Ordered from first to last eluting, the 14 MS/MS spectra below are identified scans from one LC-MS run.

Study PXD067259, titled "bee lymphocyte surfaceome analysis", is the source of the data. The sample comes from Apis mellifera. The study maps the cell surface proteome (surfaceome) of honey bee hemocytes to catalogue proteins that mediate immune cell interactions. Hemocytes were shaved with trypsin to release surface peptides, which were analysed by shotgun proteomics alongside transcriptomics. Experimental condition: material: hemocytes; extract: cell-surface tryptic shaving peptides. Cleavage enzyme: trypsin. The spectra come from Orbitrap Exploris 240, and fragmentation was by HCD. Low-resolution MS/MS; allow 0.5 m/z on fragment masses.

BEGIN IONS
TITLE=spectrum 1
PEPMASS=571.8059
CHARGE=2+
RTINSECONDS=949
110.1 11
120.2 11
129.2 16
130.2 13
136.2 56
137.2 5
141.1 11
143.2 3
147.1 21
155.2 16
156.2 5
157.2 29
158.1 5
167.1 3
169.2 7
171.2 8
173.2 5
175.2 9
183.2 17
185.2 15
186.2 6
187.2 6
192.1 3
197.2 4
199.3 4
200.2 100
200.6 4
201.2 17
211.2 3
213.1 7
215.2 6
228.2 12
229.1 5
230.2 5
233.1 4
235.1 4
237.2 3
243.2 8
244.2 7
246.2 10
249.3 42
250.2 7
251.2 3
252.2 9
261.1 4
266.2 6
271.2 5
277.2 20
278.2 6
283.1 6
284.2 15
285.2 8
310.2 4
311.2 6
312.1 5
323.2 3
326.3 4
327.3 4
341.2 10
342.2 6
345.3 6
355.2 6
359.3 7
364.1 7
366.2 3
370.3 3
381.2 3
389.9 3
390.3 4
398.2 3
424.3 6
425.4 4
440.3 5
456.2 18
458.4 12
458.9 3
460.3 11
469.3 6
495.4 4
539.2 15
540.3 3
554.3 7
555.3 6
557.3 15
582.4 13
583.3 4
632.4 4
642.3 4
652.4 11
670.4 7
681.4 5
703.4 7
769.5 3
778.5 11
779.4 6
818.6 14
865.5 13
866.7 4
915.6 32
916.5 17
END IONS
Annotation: [(129.2, "y1-H2O"), (147.1, "y1"), (200.2, "a2"), (211.2, "b2-NH3"), (228.2, "b2"), (246.2, "y2"), (341.2, "y3-H2O"), (359.3, "y3"), (440.3, "b4"), (458.4, "y8++"), (460.3, "y4"), (557.3, "y5-H2O"), (703.4, "y6"), (818.6, "y7"), (915.6, "y8"), (916.5, "y8 M+1")]
Best match: NIPDQDTIVK
Confidence: confident, 99%
Molecular formula: C49H83N13O18
Precursor neutral mass: 1141.597 Da

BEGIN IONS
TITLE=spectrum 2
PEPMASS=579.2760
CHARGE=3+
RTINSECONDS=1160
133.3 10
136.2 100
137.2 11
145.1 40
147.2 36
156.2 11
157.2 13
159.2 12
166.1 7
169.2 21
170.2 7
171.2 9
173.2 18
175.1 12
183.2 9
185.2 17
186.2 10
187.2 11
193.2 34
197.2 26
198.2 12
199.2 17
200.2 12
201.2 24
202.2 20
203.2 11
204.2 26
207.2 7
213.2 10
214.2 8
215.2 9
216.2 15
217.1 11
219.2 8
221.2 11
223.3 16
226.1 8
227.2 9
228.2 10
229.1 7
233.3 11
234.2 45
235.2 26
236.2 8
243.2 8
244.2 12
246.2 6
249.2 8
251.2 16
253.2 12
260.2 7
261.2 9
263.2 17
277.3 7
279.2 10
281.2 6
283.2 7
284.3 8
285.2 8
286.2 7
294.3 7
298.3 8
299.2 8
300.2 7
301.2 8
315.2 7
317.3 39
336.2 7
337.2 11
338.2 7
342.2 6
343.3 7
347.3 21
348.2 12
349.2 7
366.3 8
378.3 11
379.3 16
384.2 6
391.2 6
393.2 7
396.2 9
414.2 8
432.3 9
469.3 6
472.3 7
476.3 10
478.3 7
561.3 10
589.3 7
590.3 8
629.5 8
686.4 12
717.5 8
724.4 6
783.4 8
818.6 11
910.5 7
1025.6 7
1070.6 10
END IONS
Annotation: [(136.2, "Imm-Y"), (145.1, "b2"), (147.2, "y1"), (216.2, "y2-H2O"), (234.2, "y2"), (337.2, "a4"), (347.3, "y3"), (391.2, "b8++"), (476.3, "y4"), (478.3, "y8++"), (589.3, "y5"), (686.4, "y12++ or b13-H2O++"), (717.5, "y6"), (818.6, "y7"), (1070.6, "y9")]
Best match: SGGYDSVDHTQIELSK
Confidence: confident, 99%
Molecular formula: C73H114N20O29
Precursor neutral mass: 1734.806 Da

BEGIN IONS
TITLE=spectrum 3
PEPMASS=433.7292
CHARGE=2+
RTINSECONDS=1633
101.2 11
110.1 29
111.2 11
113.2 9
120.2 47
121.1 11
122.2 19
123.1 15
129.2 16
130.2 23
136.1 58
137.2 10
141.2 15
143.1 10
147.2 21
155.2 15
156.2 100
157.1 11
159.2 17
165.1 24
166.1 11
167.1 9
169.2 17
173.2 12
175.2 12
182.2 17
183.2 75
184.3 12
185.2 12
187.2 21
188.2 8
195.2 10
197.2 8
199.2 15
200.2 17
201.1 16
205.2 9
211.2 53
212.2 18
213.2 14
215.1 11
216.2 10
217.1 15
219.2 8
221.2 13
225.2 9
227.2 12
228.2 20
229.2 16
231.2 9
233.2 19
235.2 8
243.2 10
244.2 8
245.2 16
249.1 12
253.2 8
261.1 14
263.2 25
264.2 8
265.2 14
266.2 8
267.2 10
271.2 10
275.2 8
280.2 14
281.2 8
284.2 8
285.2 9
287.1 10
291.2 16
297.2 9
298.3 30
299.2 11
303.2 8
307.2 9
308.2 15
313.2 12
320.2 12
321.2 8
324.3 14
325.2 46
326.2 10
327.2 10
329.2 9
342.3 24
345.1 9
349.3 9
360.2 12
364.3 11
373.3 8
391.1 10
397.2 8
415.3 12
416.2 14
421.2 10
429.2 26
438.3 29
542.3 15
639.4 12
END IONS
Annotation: [(110.1, "Imm-H"), (156.2, "y1"), (159.2, "Imm-W"), (200.2, "a2"), (211.2, "b2-NH3"), (228.2, "b2"), (297.2, "a3"), (307.2, "b3-H2O"), (308.2, "b3-NH3"), (325.2, "b3"), (342.3, "y2"), (429.2, "y3"), (438.3, "b4"), (542.3, "y4"), (639.4, "y5")]
Best match: INPLSWH
Confidence: fairly confident, 95%
Molecular formula: C41H59N11O10
Precursor neutral mass: 865.444 Da

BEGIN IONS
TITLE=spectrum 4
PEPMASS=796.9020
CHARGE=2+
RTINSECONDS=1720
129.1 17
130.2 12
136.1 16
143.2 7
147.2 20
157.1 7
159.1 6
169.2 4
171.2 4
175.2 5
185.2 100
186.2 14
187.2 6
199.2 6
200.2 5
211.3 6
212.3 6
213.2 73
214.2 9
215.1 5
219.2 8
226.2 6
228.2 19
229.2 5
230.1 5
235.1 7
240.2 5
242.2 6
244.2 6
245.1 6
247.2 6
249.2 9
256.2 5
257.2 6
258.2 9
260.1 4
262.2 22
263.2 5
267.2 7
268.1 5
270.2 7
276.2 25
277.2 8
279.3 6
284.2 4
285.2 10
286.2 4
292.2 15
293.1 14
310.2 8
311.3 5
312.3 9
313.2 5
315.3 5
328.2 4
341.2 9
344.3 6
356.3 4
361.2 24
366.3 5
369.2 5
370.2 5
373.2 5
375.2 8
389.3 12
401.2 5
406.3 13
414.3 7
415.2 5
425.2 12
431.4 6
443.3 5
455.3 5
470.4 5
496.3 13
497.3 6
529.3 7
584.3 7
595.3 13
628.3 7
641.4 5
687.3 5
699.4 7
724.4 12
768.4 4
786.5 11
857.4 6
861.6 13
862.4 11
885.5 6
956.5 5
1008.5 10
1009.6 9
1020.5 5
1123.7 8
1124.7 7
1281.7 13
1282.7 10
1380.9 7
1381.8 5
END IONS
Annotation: [(129.1, "y1-H2O"), (136.1, "Imm-Y"), (147.2, "y1"), (185.2, "a2"), (213.2, "b2"), (244.2, "y2-H2O"), (245.1, "y2-NH3"), (262.2, "y2"), (284.2, "a3"), (312.3, "b3"), (369.2, "b4"), (425.2, "y3"), (470.4, "b5"), (496.3, "y4"), (595.3, "y5"), (641.4, "y11++"), (724.4, "y6"), (861.6, "y7"), (1008.5, "y8"), (1123.7, "y9"), (1124.7, "y9 M+1"), (1281.7, "y11"), (1282.7, "y11 M+1")]
Best match: VLVGTN(deam)FHEVAYDK
Confidence: fairly confident, 95%
Molecular formula: C73H109N17O23
Precursor neutral mass: 1591.789 Da

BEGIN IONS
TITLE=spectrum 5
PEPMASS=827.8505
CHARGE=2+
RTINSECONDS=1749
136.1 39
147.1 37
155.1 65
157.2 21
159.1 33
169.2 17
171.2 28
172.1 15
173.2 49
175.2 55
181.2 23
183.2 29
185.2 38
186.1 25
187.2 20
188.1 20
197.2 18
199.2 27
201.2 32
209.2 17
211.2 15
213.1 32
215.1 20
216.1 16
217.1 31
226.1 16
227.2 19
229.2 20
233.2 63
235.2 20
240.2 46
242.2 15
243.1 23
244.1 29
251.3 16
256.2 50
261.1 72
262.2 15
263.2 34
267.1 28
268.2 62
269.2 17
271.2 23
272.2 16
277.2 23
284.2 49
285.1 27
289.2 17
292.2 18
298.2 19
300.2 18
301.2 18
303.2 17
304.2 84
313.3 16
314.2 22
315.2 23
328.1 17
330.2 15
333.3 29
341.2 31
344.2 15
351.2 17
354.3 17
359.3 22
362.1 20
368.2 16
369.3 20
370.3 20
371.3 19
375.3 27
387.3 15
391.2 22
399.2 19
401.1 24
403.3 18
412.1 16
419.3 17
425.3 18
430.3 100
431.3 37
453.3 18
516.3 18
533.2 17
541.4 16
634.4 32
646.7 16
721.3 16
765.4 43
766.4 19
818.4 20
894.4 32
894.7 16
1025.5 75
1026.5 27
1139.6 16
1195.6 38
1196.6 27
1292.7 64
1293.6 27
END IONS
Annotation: [(157.2, "y1-H2O"), (175.2, "y1"), (233.2, "a2"), (243.1, "b2-H2O"), (261.1, "b2"), (304.2, "y2"), (344.2, "b3-H2O"), (362.1, "b3"), (419.3, "y3"), (516.3, "b5"), (533.2, "y4"), (634.4, "y5"), (765.4, "y6"), (766.4, "y6 M+1"), (818.4, "prec-H2O++"), (894.4, "y7"), (1025.5, "y8"), (1026.5, "y8 M+1"), (1195.6, "y10"), (1196.6, "y10 M+1"), (1292.7, "y11"), (1293.6, "y11 M+1")]
Best match: METPGIMEMTNDER isolated at M+1
Confidence: confident, 99%
Molecular formula: C65H108N18O26S3
Precursor neutral mass: 1653.686 Da (M+1 peak)

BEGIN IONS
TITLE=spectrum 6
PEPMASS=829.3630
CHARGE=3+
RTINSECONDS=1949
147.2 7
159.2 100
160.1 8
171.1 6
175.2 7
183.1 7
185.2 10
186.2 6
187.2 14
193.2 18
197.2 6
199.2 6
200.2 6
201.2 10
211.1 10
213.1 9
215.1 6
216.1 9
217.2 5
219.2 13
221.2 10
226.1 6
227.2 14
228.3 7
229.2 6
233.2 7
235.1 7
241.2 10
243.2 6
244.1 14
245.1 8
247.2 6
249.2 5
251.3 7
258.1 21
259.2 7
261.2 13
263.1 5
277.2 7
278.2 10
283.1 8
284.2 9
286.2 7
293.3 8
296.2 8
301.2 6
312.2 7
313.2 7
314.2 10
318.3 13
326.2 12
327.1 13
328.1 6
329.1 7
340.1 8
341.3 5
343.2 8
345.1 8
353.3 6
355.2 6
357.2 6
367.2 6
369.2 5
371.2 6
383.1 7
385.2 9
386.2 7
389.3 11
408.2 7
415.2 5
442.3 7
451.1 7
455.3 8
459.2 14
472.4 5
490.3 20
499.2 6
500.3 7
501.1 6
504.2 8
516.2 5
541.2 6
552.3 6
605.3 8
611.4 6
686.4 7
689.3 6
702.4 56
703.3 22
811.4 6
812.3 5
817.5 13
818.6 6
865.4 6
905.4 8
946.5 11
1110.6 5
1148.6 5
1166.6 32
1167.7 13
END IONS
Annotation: [(147.2, "y1"), (159.2, "Imm-W"), (243.2, "y2-H2O"), (244.1, "y2-NH3"), (261.2, "y2"), (278.2, "b2"), (301.2, "y3-NH3"), (318.3, "y3"), (389.3, "y4"), (490.3, "y5"), (611.4, "b11++"), (702.4, "y7"), (703.3, "y7 M+1"), (817.5, "y8"), (818.6, "y8 M+1"), (865.4, "b8"), (905.4, "b9-NH3"), (946.5, "y9"), (1166.6, "y11"), (1167.7, "y11 M+1")]
Best match: YNENTGADGIWVGYEDPDTAGNK
Confidence: confident, 99%
Molecular formula: C107H152N28O41
Precursor neutral mass: 2485.067 Da

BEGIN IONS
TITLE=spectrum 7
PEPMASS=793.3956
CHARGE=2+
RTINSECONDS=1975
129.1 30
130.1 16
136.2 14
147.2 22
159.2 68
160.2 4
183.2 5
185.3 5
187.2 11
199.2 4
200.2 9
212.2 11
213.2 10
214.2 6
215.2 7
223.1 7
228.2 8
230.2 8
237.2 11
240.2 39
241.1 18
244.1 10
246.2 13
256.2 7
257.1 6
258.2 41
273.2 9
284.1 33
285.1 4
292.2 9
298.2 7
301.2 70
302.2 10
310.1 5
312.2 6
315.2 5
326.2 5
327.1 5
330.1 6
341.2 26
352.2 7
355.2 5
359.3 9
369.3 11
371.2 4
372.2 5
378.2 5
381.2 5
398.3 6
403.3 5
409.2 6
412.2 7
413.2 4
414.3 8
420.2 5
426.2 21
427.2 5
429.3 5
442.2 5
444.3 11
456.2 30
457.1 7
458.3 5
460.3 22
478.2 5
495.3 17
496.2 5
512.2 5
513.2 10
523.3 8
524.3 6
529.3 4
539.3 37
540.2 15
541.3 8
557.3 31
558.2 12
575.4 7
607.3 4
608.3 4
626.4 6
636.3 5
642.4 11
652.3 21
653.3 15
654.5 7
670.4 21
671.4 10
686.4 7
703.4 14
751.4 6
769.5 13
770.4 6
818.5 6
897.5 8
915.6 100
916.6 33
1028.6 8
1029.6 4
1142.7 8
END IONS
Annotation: [(129.1, "y1-H2O"), (147.2, "y1"), (159.2, "Imm-W"), (228.2, "y2-H2O"), (230.2, "a2"), (240.2, "b2-H2O"), (246.2, "y2"), (258.2, "b2"), (359.3, "y3"), (426.2, "b3-H2O"), (444.3, "b3"), (460.3, "y4"), (558.2, "b4"), (575.4, "y5"), (671.4, "b5"), (686.4, "y6-NH3"), (703.4, "y6"), (751.4, "b6-NH3"), (818.5, "y7"), (897.5, "y8-H2O"), (915.6, "y8"), (916.6, "y8 M+1"), (1028.6, "y9"), (1029.6, "y9 M+1"), (1142.7, "y10")]
Best match: EQWNIPDQDTIVK
Confidence: confident, 99%
Molecular formula: C70H108N18O24
Precursor neutral mass: 1584.777 Da

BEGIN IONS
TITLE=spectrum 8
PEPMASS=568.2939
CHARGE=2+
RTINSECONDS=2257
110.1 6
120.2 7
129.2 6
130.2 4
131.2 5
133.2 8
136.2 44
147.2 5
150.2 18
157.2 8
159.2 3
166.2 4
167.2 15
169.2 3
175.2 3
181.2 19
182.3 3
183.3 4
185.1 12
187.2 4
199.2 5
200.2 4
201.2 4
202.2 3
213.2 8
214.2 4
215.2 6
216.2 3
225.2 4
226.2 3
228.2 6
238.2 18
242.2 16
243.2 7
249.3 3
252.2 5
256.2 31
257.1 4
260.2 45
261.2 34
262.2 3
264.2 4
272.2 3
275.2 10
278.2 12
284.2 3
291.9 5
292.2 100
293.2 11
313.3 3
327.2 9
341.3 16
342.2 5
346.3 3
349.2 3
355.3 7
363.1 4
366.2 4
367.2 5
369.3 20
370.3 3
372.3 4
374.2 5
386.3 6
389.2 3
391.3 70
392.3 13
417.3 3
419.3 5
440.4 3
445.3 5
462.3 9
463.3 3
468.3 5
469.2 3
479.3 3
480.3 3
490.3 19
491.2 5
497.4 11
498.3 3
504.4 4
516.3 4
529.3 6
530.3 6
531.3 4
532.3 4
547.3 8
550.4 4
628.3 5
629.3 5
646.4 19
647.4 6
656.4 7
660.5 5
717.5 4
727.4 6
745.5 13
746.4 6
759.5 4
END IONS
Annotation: [(150.2, "y1"), (260.2, "y2-H2O"), (264.2, "a2"), (275.2, "b2-NH3"), (278.2, "y2"), (292.2, "b2"), (391.3, "y3 or b3"), (445.3, "y4-NH3"), (462.3, "y4"), (463.3, "y4 M+1"), (490.3, "b4"), (491.2, "b4 M+1"), (532.3, "y5-NH3"), (628.3, "y6-H2O"), (646.4, "y6"), (647.4, "y6 M+1"), (656.4, "b6-H2O"), (745.5, "y7 or b7")]
Best match: YQVVPSALQM
Confidence: confident, 99%
Molecular formula: C51H82N12O15S
Precursor neutral mass: 1134.573 Da

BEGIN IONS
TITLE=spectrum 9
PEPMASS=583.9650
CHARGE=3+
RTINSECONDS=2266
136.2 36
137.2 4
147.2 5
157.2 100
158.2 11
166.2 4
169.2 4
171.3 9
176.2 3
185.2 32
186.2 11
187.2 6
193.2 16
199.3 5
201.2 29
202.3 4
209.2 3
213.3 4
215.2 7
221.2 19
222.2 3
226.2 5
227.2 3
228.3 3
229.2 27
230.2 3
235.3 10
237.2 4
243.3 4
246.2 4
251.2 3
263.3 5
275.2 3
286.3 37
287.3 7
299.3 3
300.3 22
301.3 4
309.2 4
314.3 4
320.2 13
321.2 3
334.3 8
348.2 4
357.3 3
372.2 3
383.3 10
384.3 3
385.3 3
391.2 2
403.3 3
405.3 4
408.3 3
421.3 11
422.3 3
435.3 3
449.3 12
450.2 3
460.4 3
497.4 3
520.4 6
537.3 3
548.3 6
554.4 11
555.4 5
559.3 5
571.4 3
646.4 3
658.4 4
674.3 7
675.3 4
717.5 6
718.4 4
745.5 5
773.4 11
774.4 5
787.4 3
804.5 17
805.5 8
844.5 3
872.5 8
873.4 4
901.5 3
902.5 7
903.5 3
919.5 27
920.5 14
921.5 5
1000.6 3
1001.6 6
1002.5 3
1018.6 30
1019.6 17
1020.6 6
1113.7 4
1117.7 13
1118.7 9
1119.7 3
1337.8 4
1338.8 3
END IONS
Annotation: [(136.2, "Imm-Y"), (147.2, "y1"), (157.2, "a2"), (185.2, "b2"), (228.3, "y2-H2O"), (229.2, "y2-NH3"), (246.2, "y2"), (300.3, "b3"), (383.3, "y3"), (384.3, "y3 M+1"), (460.4, "y8++"), (497.4, "y4"), (537.3, "y5-NH3"), (554.4, "y5"), (555.4, "y5 M+1"), (717.5, "y6"), (787.4, "y7-NH3"), (804.5, "y7"), (805.5, "y7 M+1"), (901.5, "y8-H2O"), (919.5, "y8"), (920.5, "y8 M+1"), (1000.6, "y9-H2O"), (1018.6, "y9"), (1019.6, "y9 M+1"), (1117.7, "y10"), (1118.7, "y10 M+1"), (1337.8, "y12"), (1338.8, "y12 M+1")]
Best match: AIDLGYVVDSYGNHVK
Confidence: confident, 99%
Molecular formula: C79H120N20O25
Precursor neutral mass: 1748.873 Da

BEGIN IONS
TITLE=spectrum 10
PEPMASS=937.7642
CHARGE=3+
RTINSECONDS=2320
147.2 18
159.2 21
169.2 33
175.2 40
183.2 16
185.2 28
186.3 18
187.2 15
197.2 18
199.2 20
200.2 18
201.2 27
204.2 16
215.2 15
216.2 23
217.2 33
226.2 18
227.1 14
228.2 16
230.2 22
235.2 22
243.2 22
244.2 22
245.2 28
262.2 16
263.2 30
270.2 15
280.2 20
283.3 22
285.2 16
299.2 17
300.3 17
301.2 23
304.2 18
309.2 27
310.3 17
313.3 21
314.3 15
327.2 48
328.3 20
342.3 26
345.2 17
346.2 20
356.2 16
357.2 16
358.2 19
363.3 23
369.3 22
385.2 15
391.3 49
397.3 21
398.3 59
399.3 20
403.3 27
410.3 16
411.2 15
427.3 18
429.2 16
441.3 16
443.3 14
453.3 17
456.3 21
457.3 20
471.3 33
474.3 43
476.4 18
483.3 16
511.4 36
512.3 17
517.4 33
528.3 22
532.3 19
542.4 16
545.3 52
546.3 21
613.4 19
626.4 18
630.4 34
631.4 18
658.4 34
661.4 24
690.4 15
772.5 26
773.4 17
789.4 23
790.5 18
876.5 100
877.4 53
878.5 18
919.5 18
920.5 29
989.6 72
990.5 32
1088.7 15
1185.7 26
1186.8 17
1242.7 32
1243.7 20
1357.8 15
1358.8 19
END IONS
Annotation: [(175.2, "y1"), (235.2, "a2"), (245.2, "b2-H2O"), (263.2, "b2"), (304.2, "y2"), (363.3, "a3"), (391.3, "b3"), (403.3, "y3"), (476.4, "a4 or b8++"), (532.3, "y4"), (661.4, "y5"), (690.4, "b6"), (789.4, "y6"), (876.5, "y7"), (877.4, "y7 M+1"), (989.6, "y8"), (990.5, "y8 M+1"), (1088.7, "y9"), (1185.7, "y10"), (1186.8, "y10 M+1"), (1242.7, "y11"), (1243.7, "y11 M+1"), (1357.8, "y12")]
Best match: FDQIADFNTGGSAEDGPVLSQEEVER isolated at M+1
Confidence: confident, 99%
Molecular formula: C119H180N32O47
Precursor neutral mass: 2810.271 Da (M+1 peak)

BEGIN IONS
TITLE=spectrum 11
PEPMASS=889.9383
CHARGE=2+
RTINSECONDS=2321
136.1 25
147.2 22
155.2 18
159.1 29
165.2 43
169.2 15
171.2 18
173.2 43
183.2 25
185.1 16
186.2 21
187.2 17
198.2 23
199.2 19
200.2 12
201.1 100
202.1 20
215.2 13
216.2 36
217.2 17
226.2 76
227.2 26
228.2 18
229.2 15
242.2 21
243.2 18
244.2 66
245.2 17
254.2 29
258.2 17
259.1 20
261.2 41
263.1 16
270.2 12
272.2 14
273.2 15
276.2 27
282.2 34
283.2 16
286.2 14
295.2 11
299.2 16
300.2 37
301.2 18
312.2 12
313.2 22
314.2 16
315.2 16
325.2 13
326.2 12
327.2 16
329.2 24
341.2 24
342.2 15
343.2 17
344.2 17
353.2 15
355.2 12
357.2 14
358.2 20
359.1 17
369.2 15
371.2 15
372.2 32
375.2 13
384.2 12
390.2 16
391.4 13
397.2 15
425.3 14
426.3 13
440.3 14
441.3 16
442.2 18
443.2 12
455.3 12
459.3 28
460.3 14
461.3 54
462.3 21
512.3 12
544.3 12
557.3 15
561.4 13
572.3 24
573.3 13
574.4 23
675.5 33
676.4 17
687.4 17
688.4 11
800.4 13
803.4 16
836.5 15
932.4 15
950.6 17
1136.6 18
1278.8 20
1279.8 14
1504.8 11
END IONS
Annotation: [(147.2, "y1"), (159.1, "Imm-W"), (173.2, "a2"), (183.2, "b2-H2O"), (201.1, "b2"), (261.2, "y2"), (272.2, "a3"), (282.2, "b3-H2O"), (300.2, "b3"), (343.2, "a4"), (353.2, "b4-H2O"), (371.2, "b4"), (372.2, "y3-H2O"), (390.2, "y3"), (440.3, "b5-H2O"), (461.3, "y4"), (462.3, "y4 M+1"), (557.3, "y5-NH3"), (574.4, "y5"), (675.5, "y6"), (676.4, "y6 M+1"), (803.4, "y7"), (950.6, "y8"), (1136.6, "y9")]
Best match: EAVASGQWFQTIAENK
Confidence: confident, 99%
Molecular formula: C79H119N21O26
Precursor neutral mass: 1777.862 Da

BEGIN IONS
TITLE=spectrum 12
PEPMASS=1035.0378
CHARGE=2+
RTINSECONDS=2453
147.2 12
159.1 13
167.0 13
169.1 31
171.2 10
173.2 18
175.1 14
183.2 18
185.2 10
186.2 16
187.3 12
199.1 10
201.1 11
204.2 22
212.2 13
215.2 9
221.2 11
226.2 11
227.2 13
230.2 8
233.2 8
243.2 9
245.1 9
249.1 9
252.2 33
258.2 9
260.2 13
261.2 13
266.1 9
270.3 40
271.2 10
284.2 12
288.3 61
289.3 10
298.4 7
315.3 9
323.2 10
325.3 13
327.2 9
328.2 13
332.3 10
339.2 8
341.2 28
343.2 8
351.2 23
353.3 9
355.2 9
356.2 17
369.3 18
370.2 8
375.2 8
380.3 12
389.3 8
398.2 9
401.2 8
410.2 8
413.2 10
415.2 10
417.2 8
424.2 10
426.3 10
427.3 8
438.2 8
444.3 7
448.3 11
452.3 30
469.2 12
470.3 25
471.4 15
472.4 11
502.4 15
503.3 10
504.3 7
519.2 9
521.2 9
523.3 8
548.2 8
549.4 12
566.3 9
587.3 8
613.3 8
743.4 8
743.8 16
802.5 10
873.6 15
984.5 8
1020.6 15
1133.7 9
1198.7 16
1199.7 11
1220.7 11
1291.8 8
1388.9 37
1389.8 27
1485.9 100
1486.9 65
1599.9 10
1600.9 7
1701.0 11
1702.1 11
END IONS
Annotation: [(169.1, "b2"), (175.1, "y1"), (252.2, "b3-H2O"), (270.3, "b3"), (288.3, "y2"), (351.2, "b4-H2O"), (369.3, "b4"), (452.3, "b5-H2O"), (470.3, "b5"), (502.4, "y4"), (566.3, "b6-H2O"), (743.4, "y14++"), (802.5, "y7"), (873.6, "y8"), (1020.6, "y9"), (1133.7, "y10"), (1220.7, "y11"), (1291.8, "y12"), (1388.9, "y13"), (1389.8, "y13 M+1"), (1485.9, "y14"), (1486.9, "y14 M+1"), (1599.9, "y15"), (1600.9, "y15 M+1"), (1701.0, "y16"), (1702.1, "y16 M+1")]
Best match: PATVTNPPASIFAGQDVDLR
Confidence: confident, 99%
Molecular formula: C91H145N25O30
Precursor neutral mass: 2068.061 Da

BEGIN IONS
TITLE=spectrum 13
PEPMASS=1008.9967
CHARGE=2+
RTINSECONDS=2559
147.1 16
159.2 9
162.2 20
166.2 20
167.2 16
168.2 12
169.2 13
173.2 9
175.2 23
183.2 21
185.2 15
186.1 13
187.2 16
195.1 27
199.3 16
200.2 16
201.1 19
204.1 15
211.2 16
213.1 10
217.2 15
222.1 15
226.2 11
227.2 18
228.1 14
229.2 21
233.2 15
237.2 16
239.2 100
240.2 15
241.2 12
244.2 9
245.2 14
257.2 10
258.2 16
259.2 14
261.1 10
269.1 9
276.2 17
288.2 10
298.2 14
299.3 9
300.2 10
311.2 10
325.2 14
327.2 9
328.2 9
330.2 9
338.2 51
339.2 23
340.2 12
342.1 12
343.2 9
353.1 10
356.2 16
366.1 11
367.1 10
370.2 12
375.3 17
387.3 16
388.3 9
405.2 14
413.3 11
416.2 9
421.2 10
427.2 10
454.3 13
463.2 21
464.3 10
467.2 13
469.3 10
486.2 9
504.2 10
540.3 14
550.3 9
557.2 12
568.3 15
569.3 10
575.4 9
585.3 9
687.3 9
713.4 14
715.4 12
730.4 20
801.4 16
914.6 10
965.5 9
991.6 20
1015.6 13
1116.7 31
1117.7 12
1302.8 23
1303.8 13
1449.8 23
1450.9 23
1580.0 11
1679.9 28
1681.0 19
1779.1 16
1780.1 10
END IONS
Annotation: [(159.2, "Imm-W"), (175.2, "y1"), (211.2, "a2"), (239.2, "b2"), (258.2, "y2-H2O"), (276.2, "y2"), (338.2, "b3"), (375.3, "y3"), (504.2, "y4"), (540.3, "a5"), (550.3, "b5-H2O"), (568.3, "b5"), (687.3, "a6"), (713.4, "y6-NH3"), (715.4, "b6"), (730.4, "y6"), (801.4, "y7"), (914.6, "y8"), (1015.6, "y9"), (1116.7, "y10"), (1117.7, "y10 M+1"), (1302.8, "y11"), (1303.8, "y11 M+1"), (1449.8, "y12"), (1450.9, "y12 M+1"), (1679.9, "y14"), (1681.0, "y14 M+1"), (1779.1, "y15"), (1780.1, "y15 M+1")]
Best match: THVTEFWTTLAPEEVTR
Confidence: fairly confident, 90%
Molecular formula: C91H137N23O29
Precursor neutral mass: 2015.979 Da

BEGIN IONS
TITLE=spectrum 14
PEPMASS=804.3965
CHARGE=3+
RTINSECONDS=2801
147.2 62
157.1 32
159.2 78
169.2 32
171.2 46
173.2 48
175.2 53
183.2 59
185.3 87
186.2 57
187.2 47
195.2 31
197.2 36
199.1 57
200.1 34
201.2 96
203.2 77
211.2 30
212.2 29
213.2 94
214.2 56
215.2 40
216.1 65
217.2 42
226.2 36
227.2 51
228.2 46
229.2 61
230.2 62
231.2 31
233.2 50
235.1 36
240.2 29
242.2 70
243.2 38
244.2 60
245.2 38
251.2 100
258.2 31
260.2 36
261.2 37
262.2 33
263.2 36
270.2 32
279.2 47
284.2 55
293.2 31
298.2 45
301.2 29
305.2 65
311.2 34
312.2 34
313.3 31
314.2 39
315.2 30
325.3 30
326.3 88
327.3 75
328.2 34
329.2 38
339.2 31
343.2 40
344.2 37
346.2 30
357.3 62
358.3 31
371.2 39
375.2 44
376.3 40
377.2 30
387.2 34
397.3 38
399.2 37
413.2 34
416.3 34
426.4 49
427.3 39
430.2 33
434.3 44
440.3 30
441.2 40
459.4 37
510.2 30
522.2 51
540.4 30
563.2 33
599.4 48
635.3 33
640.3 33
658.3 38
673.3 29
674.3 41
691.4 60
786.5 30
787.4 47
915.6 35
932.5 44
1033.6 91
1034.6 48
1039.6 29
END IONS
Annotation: [(147.2, "y1"), (251.2, "a2"), (279.2, "b2"), (305.2, "y3"), (434.3, "y4"), (522.2, "b4"), (563.2, "y5"), (635.3, "b5"), (640.3, "b11++"), (673.3, "y6-H2O"), (691.4, "y6"), (932.5, "y8"), (1033.6, "y9"), (1034.6, "y9 M+1")]
Best match: FMQDLSTLQSQVTQIQEESAK
Confidence: confident, 99%
Molecular formula: C102H167N27O38S
Precursor neutral mass: 2410.168 Da